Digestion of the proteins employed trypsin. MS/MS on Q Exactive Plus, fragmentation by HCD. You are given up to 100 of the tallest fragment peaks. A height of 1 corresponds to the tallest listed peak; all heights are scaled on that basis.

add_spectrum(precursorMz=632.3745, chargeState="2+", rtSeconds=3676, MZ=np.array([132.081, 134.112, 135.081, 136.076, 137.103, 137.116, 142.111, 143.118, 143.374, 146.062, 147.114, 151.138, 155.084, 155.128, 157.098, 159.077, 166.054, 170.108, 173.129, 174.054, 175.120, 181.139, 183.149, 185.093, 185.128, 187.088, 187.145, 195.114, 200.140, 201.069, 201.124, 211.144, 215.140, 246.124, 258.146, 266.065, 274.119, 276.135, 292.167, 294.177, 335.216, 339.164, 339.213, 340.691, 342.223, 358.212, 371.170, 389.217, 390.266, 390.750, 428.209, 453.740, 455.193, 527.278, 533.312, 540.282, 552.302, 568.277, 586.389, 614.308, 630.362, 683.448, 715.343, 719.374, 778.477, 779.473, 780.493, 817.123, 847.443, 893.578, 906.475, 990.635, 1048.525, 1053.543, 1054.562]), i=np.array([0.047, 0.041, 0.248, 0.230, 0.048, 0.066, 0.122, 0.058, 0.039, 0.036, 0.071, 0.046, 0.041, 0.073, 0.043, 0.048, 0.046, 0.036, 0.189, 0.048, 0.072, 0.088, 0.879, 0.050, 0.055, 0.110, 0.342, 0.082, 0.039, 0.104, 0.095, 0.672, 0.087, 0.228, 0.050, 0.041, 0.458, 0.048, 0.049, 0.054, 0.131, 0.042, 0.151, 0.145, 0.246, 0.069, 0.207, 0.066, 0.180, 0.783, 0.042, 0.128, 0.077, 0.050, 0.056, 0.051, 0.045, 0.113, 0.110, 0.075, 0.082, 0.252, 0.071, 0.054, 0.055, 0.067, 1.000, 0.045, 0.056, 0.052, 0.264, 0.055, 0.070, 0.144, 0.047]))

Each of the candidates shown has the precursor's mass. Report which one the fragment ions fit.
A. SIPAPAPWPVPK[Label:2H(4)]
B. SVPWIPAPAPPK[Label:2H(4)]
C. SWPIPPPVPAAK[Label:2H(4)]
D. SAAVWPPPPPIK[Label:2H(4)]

C, which is SWPIPPPVPAAK[Label:2H(4)].

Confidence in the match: 0.99
Fragment annotation: [(151.14, "y1"), (390.27, "y4"), (586.39, "y6"), (683.45, "y7"), (342.22, "y7^2"), (780.49, "y8"), (390.75, "y8^2"), (893.58, "y9"), (990.64, "y10"), (274.12, "b2"), (371.17, "b3"), (134.11, "y1-17"), (246.12, "a2"), (292.17, "internal PPP"), (533.31, "internal PPVPAA")]